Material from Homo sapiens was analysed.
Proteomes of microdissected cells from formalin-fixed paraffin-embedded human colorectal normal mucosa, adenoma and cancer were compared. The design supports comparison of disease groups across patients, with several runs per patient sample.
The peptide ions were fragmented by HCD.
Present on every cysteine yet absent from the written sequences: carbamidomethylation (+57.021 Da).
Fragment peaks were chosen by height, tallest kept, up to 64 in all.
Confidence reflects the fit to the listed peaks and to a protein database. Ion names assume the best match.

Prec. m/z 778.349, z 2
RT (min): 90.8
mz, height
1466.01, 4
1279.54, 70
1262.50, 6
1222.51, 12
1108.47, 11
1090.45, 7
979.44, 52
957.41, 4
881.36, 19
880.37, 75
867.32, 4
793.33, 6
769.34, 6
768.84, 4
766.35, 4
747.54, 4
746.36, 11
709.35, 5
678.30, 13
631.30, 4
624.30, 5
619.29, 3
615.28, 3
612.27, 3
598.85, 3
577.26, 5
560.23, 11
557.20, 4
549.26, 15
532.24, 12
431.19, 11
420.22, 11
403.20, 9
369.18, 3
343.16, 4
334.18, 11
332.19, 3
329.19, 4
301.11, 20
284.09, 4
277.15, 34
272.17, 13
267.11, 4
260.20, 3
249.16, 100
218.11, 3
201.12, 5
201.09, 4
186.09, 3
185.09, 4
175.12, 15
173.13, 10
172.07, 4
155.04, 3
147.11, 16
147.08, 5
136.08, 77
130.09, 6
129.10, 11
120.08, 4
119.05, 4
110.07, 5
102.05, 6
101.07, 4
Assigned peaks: {"y1 +K": 147.11, "y2 +L": 260.20, "y3 +C": 420.22, "y4 +E": 549.26, "y5 +E": 678.30, "y6 +D": 793.33, "y7 +S": 880.37, "y8 +V": 979.44, "y9 +E": 1108.47, "y10 +N": 1222.51, "y11 +G": 1279.54, "b2 +YL": 277.15, "b3 +G": 334.18, "b5 +NE": 577.26, "y1-H2O": 129.10, "y1-NH3": 130.09, "y3-NH3": 403.20, "y4-NH3": 532.24, "y9-H2O": 1090.45, "y11-NH3": 1262.50, "b4-NH3": 431.19, "b5-NH3": 560.23, "a2": 249.16, "p-H2O 2+": 769.34, "GN internal": 172.07, "GNE internal": 301.11, "NEV internal": 343.16, "E immonium": 102.05, "Y immonium": 136.08}
First choice: YLGNEVSDEECLK
Reliability: 0.99
Modified residues: only the fixed ones; Molecular formula: C65H102N16O26S; Explained intensity: 77%; Protein: N-acylneuraminate cytidylyltransferase (CMAS, Q8NFW8); Protein positions: 370-382; Organism: Homo sapiens; Observed mass: 1554.683 Da; Residues the ladder does not order: Y1-L2